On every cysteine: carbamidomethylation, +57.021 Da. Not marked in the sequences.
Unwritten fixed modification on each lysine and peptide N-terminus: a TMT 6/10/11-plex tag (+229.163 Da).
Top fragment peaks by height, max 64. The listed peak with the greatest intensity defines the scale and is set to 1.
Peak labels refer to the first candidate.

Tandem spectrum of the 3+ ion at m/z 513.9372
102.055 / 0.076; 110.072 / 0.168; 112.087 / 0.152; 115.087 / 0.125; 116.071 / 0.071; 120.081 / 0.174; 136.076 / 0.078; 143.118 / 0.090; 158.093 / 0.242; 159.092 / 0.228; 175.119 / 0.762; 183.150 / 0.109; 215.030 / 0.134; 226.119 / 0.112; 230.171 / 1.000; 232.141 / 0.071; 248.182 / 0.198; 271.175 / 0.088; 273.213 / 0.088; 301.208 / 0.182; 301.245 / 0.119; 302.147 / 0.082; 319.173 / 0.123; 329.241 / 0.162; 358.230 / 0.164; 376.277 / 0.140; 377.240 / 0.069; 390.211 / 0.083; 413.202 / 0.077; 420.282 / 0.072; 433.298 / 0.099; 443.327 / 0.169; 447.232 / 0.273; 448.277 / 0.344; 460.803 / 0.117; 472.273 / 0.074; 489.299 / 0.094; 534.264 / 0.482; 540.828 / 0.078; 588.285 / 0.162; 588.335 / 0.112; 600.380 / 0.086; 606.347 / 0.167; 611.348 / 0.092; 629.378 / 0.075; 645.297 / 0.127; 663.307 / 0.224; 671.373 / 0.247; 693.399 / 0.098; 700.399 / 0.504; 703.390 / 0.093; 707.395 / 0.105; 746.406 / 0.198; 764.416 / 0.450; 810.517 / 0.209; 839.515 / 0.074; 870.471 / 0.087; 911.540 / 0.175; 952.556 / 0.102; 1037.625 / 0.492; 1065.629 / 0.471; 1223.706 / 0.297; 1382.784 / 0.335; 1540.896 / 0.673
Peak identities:
| m/z | ion |
|---|---|
| 230.17 | tag ion |
| 175.12 | y1+ |
| 534.26 | y6+ |
| 764.42 | b6+ |
| 448.28 | b2+ |
| 447.23 | y5+ |
| 158.09 | y1-NH3+ |
| 663.31 | y7+ |
| 746.41 | b6-H2O+ |
| 301.21 | b1+ |
| 120.08 | F immonium |
| 606.35 | b4+ |
| 112.09 | R-NH3 immonium |
| 645.30 | y7-H2O+ |
| 319.17 | y3+ |
| 588.34 | b4-H2O+ |
| 707.40 | b5+ |
| 273.21 | a1+ |
| 390.21 | y4+ |
| 302.15 | y3-NH3+ |
| 102.06 | E immonium |
| 420.28 | a2+ |
| 232.14 | y2+ |
Matches:
* AFASTGLESGASGR [0.99]
PTMs: only the fixed ones
Molecular formula: C62[13C]4H107N18[15N]O23
Monoisotopic mass: 1538.7892 Da
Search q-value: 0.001
Source protein: Transcription factor Gibbin (AHDC1, Q5TGY3)
Protein positions: 800-813
Measured neutral mass: 1538.790 Da
Order not shown by the fragments: A3-S4

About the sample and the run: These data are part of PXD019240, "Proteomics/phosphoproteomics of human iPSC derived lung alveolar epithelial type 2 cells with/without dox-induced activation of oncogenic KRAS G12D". Sampled organism(s): Homo sapiens. Experimental condition: strain: iPSC line with NKX2-1 GFP and SFTPC tdTomato reporters; material: iPSC-derived alveolar epithelial type 2 cells; genotype: doxycycline-inducible KRAS G12D in AAVS1; extract: whole proteome; tmt mix: doxycycline vs vehicle. Cleavage enzyme: trypsin. Acquired on Q Exactive HF-X. Multiply charged fragments may be listed at their singly charged m/z, since the data were charge-deconvoluted.